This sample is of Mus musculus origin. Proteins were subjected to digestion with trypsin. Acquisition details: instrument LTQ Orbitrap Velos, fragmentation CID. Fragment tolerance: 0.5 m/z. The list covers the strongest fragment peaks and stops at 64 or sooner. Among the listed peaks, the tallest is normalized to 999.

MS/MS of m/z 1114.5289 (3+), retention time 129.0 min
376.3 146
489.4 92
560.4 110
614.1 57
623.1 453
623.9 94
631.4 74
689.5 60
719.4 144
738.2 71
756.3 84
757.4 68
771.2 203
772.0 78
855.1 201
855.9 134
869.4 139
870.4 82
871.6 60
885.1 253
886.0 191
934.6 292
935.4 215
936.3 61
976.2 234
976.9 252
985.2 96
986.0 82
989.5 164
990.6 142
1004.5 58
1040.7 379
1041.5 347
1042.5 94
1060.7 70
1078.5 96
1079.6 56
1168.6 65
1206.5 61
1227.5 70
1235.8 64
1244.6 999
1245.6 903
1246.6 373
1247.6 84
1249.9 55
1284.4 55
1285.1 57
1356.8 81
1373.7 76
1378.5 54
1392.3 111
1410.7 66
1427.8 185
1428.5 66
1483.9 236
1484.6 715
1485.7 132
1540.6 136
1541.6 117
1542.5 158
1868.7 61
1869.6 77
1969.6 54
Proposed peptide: [TMT6plex]-MTEQPMMC[Nethylmaleimide]AYC[Nethylmaleimide]VTEPSAGSDVAAIK[TMT6plex], probability 0.99
Modified residues: a TMT 6/10/11-plex tag on the N-terminus, N-ethylmaleimide on C8, N-ethylmaleimide on C11 and a TMT 6/10/11-plex tag on K25
Calculated monoisotopic mass: 3340.5564 Da
Cleavages seen: 13 of 24
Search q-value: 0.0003
Organism: Mus musculus
Precursor neutral mass: 3340.565 Da
Fragment ions: y1 at 376.3; y2 at 489.4; y3 at 560.4; y11(2+) at 623.1; y4 at 631.4; b4 at 719.4; b11(2+) at 885.1; b12(2+) at 934.6; b13(2+) at 985.2; y8 at 989.5; b14-H2O(2+) at 1040.7; y9 at 1060.7; b7 at 1078.5; b7+i at 1079.6; y11-NH3 at 1227.5; y11 at 1244.6; y11+i at 1245.6; y12 at 1373.7; b24(2+) at 1483.9; b10 at 1540.6; b10+i at 1541.6